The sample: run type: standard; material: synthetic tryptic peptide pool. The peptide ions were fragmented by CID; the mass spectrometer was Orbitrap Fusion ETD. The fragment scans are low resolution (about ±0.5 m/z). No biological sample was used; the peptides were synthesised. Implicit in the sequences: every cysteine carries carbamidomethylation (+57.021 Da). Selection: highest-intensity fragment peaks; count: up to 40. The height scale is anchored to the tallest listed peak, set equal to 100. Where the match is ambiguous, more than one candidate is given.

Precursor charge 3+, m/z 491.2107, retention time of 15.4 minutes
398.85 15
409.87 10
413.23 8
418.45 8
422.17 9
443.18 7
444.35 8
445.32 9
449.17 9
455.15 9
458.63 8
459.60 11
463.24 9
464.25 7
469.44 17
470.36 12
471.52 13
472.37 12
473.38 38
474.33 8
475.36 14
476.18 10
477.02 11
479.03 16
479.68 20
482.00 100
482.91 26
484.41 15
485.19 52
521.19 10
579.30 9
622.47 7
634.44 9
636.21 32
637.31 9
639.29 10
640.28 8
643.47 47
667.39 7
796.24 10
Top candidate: GEKPYTCDVCDK (secure, 99%)
Mods: only the fixed ones
Chemical formula: C60H94N16O23S2
Calculated monoisotopic mass: 1470.6119 Da
Explained intensity: 32%
Precursor neutral mass: 1470.610 Da
Annotated peaks:
398.85 15 y6++
409.87 10 none
413.23 8 none
418.45 8 b7++
422.17 9 y3
443.18 7 none
444.35 8 none
445.32 9 none
449.17 9 y7++
455.15 9 none
458.63 8 none
459.60 11 none
463.24 9 none
464.25 7 none
469.44 17 none
470.36 12 none
471.52 13 none
472.37 12 none
473.38 38 none
474.33 8 none
475.36 14 none
476.18 10 none
477.02 11 none
479.03 16 none
479.68 20 none
482.00 100 none
482.91 26 none
484.41 15 none
485.19 52 precursor-H2O+++
521.19 10 y4
579.30 9 y9++
622.47 7 none
634.44 9 none
636.21 32 y5
637.31 9 y5 iso1
639.29 10 none
640.28 8 none
643.47 47 y10++
667.39 7 none
796.24 10 y6